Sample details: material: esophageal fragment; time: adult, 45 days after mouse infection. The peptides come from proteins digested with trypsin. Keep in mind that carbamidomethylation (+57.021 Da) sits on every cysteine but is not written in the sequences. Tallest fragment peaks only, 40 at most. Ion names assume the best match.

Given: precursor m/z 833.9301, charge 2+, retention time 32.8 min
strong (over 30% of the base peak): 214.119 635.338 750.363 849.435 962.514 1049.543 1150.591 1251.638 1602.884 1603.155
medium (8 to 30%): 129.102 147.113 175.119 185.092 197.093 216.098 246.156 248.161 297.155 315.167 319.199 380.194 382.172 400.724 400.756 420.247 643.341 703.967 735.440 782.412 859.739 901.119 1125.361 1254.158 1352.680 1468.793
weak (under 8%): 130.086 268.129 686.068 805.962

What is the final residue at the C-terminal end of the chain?
Lysine [K].

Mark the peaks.
  147.11 y1+
  248.16 y2+
  319.20 y3+
  420.25 y4+
  635.34 y6+
  750.36 y7+
  849.44 y8+
  962.51 y9+
  1049.54 y10+
  1150.59 y11+
  1251.64 y12+
  1352.68 y13+
  214.12 b2+
  315.17 b3+
  129.10 y1-H2O+
  130.09 y1-NH3+
  197.09 b2-NH3+
  297.16 b3-H2O+
  216.10 int. NT

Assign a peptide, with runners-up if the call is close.
VNTTTTSLVDSQTATK (prob. 99%)

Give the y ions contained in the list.
y1, y2, y3, y4, y6, y7, y8, y9, y10, y11, y12 and y13.